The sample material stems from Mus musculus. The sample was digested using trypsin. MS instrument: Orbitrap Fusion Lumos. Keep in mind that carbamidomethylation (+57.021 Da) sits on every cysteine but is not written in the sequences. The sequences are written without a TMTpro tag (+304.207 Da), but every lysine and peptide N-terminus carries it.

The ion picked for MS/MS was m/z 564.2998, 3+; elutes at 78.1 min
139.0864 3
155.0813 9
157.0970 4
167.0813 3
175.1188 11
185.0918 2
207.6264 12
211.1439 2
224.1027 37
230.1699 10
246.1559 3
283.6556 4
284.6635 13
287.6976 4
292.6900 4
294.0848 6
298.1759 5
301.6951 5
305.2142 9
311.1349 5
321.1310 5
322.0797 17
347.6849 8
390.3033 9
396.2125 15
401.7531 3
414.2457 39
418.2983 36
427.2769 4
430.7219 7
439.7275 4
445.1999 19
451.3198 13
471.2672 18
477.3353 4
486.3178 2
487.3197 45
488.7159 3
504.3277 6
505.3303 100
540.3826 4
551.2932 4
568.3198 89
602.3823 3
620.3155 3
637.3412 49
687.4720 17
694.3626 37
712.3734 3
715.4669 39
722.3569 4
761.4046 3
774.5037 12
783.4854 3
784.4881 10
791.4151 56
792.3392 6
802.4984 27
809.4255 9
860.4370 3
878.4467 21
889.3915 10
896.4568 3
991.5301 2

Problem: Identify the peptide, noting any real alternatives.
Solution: LSPLSPGS(+79.97)PGPAAR
Match confidence: 99%

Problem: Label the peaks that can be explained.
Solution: 175.1188 is y1 | 246.1559 is y2 | 414.2457 is y4 | 207.6264 is y4^2 | 471.2672 is y5 | 568.3198 is y6 | 284.6635 is y6^2 | 792.3392 is y8 | 889.3915 is y9 | 445.1999 is y9^2 | 488.7159 is y10^2 | 418.2983 is b1 | 505.3303 is b2 | 602.3823 is b3 | 715.4669 is b4 | 802.4984 is b5 | 551.2932 is y6-NH3 | 637.3412 is y7-H3PO4 | 694.3626 is y8-H3PO4 | 347.6849 is y8-H3PO4^2 | 791.4151 is y9-H3PO4 | 396.2125 is y9-H3PO4^2 | 878.4467 is y10-H3PO4 | 439.7275 is y10-H3PO4^2 | 991.5301 is y11-H3PO4 | 487.3197 is b2-H2O | 784.4881 is b5-H2O | 390.3033 is a1 | 477.3353 is a2 | 687.4720 is a4 | 774.5037 is a5 | 155.0813 is internal PG | 157.0970 is internal SP-CO | 167.0813 is internal SP-H2O | 185.0918 is internal SP | 211.1439 is internal PL | 298.1759 is internal SPL | 322.0797 is internal PGS(+79.97) | 305.2142 is intact tag

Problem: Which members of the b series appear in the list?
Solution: b1, b2, b3, b4 and b5.

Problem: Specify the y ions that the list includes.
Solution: y1, y2, y4, y5, y6, y8, y9 and y10.

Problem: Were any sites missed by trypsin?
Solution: Missed sites: 0.